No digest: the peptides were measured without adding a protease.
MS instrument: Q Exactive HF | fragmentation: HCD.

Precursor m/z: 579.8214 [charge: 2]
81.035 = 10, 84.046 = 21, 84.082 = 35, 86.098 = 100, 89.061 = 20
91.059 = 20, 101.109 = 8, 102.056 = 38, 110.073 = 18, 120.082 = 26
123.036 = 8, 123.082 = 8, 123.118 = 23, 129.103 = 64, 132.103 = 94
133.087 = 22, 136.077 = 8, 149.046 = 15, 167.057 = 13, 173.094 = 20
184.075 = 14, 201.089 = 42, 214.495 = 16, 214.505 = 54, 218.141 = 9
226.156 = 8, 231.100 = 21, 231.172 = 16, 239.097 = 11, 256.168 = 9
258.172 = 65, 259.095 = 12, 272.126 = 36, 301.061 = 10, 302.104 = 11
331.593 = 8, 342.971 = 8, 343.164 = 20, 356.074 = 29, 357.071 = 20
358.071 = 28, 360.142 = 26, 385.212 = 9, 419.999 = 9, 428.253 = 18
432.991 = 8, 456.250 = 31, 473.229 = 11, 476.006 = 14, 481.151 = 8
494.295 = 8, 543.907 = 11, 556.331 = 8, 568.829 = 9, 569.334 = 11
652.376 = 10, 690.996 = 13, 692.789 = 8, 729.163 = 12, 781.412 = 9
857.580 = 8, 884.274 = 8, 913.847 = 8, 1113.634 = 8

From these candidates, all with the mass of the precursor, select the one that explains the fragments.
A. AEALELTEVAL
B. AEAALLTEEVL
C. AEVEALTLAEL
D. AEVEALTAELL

B
Matched b and y ions per candidate: 4 for A, 7 for B, 2 for C and 2 for D.

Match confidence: 99%
Fragment matches:
132.103 → y1
231.172 → y2
201.089 → b2
272.126 → b3
343.164 → b4
456.250 → b5
569.334 → b6
652.376 → b7-H2O
781.412 → b8-H2O
173.094 → a2
428.253 → a5
256.168 → int(AAL)
360.142 → int(TEE)
385.212 → int(EAAL)
473.229 → int(LTEE)
84.046 → immonium E-H2O
86.098 → immonium L/I
102.056 → immonium E